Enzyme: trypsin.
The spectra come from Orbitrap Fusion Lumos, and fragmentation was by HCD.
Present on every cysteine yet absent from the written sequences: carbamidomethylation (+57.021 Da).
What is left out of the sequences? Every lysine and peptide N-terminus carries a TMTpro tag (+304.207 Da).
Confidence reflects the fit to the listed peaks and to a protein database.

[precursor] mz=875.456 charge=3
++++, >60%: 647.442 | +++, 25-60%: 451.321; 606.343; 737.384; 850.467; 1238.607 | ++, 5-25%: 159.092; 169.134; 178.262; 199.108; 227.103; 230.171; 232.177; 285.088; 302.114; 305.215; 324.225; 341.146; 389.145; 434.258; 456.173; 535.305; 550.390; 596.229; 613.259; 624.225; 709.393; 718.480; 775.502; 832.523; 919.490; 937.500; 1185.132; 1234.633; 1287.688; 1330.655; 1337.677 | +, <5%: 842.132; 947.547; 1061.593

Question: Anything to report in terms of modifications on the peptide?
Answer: No reportable modification.

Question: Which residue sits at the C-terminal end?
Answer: That is lysine (K).

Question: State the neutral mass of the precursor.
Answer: That works out to 2623.346 Da: (m/z − 1.00728) × 3.

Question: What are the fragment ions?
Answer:
451.321 y1 +K
550.390 y2 +V
647.442 y3 +P
324.225 y3^2+
718.480 y4 +A
775.502 y5 +G
832.523 y6 +G
947.547 y7 +D
1061.593 y8 +N
1287.688 y10 +PE
434.258 b1 +E
535.305 b2 +T
606.343 b3 +A
737.384 b4 +M
850.467 b5 +L
937.500 b6 +S
1238.607 b8 +WD
1337.677 b9 +V
919.490 b6-H2O
709.393 a4
199.108 internal PE-CO
227.103 internal PE
302.114 internal WD
341.146 internal PEN
389.145 internal SWD
456.173 internal PEND
159.092 Imm-W
305.215 cleaved tag

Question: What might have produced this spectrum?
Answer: ETAMLSWDVPENDGGAPVK
How sure: high, 99%
Alternative assignments: nothing close

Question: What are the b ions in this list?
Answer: b1, b2, b3, b4, b5, b6, b8 and b9.

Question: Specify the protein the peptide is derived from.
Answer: Titin (Ttn, A2ASS6), residues 28081 to 28099.

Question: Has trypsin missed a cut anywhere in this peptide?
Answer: No, none.